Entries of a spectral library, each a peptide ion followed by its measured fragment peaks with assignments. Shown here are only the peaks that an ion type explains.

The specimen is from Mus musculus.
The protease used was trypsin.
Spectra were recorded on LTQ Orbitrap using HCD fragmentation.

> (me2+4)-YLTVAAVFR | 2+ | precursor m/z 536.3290
120.080 2 imm F
158.093 2 y1-NH3
168.132 100 a1
171.112 1 internal-VA
175.119 11 y1
242.150 2 internal-VAA
272.160 1 internal-TVA
305.161 5 y2-NH3
309.210 1 b2
322.188 2 y2
343.197 3 internal-TVAA
385.244 2 internal-LTVA
404.229 2 y3-NH3
410.262 1 b3
475.264 1 y4-NH3
492.294 1 y4
563.332 5 y5
662.401 3 y6
763.447 16 y7
858.517 3 y8-H2O
876.531 78 y8
Posterior probability: 90%

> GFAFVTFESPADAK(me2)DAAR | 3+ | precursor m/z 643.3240
120.081 75 imm F
173.129 8 internal-VT-CO
175.119 31 y1
177.102 69 a2
191.118 24 internal-FA-CO
201.123 8 internal-VT
205.097 100 b2
219.113 23 internal-FA
219.149 26 internal-FV-CO
221.129 64 internal-TF-CO
231.113 12 internal-TF-H2O
247.144 11 internal-FV
249.123 40 internal-TF
276.134 84 b3
277.118 10 internal-FE
284.124 9 internal-PAD
317.194 49 y3
330.195 81 y6^2
343.199 4 internal-DAK(me2)
348.193 6 internal-FVT
364.149 8 internal-FES
371.156 5 internal-SPAD
378.169 17 internal-TFE
395.207 15 a4
423.199 9 b4
432.219 11 y4
471.754 65 y9^2
506.261 6 y10-H2O^2
515.270 66 y10^2
570.787 18 y11-H2O^2
579.792 26 y11^2
588.348 8 y5
626.318 7 internal-PADAK(me2)D
653.325 38 y12^2
659.385 64 y6
694.840 7 y13-H2O^2
703.850 59 y13^2
744.384 6 y14-H2O^2
753.385 21 y14^2
774.413 17 y7
845.444 16 y8
924.488 6 y9-H2O
925.483 8 y9-NH3
942.502 97 y9
1011.528 5 y10-H2O
1029.534 57 y10
1140.561 13 y11-H2O
1158.578 35 y11
1305.650 14 y12
1406.702 9 y13
1407.696 9 y13 isotope
Posterior probability: 90%